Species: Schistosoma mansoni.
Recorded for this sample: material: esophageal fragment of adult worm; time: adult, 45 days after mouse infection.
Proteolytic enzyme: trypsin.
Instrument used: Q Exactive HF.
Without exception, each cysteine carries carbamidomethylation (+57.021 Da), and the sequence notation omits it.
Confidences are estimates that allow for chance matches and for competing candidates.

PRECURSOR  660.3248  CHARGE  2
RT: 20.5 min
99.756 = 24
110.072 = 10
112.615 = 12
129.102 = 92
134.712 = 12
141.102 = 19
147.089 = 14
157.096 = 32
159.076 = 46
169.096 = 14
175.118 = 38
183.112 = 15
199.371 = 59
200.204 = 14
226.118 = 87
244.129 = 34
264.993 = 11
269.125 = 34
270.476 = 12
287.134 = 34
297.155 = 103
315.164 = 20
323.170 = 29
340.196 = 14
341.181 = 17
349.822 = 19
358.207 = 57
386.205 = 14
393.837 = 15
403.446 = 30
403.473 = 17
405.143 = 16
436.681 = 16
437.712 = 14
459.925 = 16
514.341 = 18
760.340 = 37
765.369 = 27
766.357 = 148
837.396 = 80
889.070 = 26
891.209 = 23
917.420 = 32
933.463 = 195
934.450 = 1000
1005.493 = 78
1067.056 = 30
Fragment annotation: 175.12 (y1 +R) | 766.36 (y8) | 837.40 (y9 +A) | 934.45 (y10 +P) | 1005.49 (y11 +A) | 157.10 (b2 +GV) | 244.13 (b3 +S) | 315.16 (b4 +A) | 386.21 (b5 +A) | 917.42 (y10-17) | 226.12 (b3-18) | 297.16 (b4-18) | 129.10 (a2) | 358.21 (a5) | 141.10 (internal AP-28) | 159.08 (internal SA) | 169.10 (internal AP) | 269.13 (internal GGPG) | 110.07 (H immonium)
Candidate peptides:
1) GVSAAPAGGPGHAN[Deamidated]R, 0.80
2) something unlisted, 0.20
Neutral mass: 1318.635 Da